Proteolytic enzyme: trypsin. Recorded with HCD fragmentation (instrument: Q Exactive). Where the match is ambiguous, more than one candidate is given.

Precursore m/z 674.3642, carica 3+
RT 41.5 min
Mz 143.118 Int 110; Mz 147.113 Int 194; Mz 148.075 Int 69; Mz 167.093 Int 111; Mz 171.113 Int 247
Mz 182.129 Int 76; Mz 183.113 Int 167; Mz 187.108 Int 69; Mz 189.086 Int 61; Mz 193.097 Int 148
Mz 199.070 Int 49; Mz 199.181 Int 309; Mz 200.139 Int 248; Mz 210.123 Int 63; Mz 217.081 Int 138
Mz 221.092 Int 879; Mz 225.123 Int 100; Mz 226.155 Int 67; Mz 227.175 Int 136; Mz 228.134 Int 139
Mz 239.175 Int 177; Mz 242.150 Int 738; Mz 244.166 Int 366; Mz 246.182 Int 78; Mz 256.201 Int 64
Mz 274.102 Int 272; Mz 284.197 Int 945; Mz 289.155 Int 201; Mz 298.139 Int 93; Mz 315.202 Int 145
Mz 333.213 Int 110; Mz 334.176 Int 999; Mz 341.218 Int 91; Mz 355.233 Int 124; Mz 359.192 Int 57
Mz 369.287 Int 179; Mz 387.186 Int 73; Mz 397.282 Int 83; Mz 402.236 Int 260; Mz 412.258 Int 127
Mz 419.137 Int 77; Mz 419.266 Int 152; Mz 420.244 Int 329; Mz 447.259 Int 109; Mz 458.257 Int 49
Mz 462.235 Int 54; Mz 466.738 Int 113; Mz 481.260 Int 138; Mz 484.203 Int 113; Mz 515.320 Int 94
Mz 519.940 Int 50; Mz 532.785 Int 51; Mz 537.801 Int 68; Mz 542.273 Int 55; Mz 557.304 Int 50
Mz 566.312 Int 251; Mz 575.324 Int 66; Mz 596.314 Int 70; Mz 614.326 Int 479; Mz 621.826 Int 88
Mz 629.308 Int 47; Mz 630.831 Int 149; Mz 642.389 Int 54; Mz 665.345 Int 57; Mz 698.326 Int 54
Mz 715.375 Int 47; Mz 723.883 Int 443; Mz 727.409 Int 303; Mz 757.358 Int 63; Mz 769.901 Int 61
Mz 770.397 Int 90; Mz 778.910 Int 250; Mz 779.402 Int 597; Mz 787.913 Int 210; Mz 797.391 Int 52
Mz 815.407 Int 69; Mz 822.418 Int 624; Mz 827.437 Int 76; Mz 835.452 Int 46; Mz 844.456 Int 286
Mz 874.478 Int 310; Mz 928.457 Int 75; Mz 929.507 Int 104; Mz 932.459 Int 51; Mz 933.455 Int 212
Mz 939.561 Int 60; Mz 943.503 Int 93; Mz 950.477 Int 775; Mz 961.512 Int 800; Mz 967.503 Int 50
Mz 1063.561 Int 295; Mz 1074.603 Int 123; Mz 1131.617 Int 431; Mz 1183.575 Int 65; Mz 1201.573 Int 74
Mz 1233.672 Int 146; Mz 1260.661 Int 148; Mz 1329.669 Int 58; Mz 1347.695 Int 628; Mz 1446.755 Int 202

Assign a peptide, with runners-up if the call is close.
- YGLLQVSEGLSFLH[Carbamidomethyl]SSVK (probable, 90%)

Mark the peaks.
147.11 → y1
246.18 → y2
333.21 → y3
420.24 → y4
614.33 → y5
727.41 → y6
874.48 → y7
961.51 → y8
481.26 → y8^2
1074.60 → y9
537.80 → y9^2
1131.62 → y10
566.31 → y10^2
1260.66 → y11
630.83 → y11^2
1347.70 → y12
1446.76 → y13
723.88 → y13^2
787.91 → y14^2
844.46 → y15^2
929.51 → y17^2
221.09 → b2
334.18 → b3
447.26 → b4
575.32 → b5
315.20 → y3-H2O
402.24 → y4-H2O
596.31 → y5-H2O
943.50 → y8-H2O
621.83 → y11-H2O^2
1329.67 → y12-H2O
665.35 → y12-H2O^2
715.38 → y13-NH3^2
778.91 → y14-H2O^2
779.40 → y14-NH3^2
835.45 → y15-H2O^2
557.30 → b5-H2O
193.10 → a2
419.27 → a4
143.12 → int(GL-CO)
171.11 → int(GL)
187.11 → int(VS)
189.09 → int(SE-CO)
199.07 → int(SE-H2O)
199.18 → int(LL-CO)
200.14 → int(QV-CO)
217.08 → int(SE)
227.18 → int(LL)
228.13 → int(QV)
242.15 → int(LQ)
274.10 → int(SEG)
284.20 → int(GLL)
341.22 → int(LQV)
355.23 → int(LLQ)
387.19 → int(SEGL)
412.26 → int(GLLQ)
542.27 → int(SFLH[Carbamidomethyl])

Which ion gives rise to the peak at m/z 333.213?
Ion: y3. m/z: 333.213. Corresponds to the last 3 residues (SVK), charge 1+.